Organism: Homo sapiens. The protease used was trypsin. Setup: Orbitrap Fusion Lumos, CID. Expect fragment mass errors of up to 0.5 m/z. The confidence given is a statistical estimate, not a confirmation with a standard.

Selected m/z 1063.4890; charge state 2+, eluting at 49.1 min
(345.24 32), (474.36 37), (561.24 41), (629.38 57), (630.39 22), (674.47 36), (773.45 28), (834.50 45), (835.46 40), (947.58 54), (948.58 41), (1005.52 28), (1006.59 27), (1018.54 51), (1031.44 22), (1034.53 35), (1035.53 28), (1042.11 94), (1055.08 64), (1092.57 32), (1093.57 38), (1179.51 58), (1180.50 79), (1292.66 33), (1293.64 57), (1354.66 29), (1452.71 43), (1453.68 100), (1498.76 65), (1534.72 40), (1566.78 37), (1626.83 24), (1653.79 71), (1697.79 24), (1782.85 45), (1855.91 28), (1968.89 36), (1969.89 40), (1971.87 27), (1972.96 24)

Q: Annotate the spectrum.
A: 629.38: y7; 1005.52: y10; 1092.57: y11; 1179.51: y12; 1292.66: y13; 1452.71: y14; 345.24: b1; 474.36: b2; 561.24: b3; 674.47: b4; 834.50: b5; 947.58: b6; 1034.53: b7; 630.39: y7+i; 948.58: b6+i; 1035.53: b7+i

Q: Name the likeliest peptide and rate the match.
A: [TMT6plex]-DESLC[Carbamidomethyl]LSSSC[Carbamidomethyl]EGAAGTPR 99%